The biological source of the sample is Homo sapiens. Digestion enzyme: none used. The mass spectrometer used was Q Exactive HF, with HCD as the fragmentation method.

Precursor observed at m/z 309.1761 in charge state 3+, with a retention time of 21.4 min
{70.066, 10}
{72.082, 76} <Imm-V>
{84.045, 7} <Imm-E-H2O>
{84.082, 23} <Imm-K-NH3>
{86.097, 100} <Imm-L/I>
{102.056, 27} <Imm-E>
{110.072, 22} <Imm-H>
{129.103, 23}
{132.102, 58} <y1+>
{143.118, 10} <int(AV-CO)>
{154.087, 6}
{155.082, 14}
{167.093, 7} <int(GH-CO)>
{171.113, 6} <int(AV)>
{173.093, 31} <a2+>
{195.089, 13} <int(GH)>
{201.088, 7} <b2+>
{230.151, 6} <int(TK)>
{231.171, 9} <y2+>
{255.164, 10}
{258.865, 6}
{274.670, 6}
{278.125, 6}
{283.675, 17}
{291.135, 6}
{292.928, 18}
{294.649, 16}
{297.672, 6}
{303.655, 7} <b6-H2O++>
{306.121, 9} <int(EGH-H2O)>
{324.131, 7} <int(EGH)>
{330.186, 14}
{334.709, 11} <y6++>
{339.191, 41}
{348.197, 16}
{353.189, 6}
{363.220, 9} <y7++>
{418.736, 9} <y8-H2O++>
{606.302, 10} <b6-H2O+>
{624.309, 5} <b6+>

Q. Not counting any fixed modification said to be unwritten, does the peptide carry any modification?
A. No modifications to list.

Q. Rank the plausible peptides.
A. AEGHTKAVL
How sure: confident

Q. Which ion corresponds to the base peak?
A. At m/z 86.097 the ion is Imm-L/I, which denotes the immonium ion of leucine or isoleucine.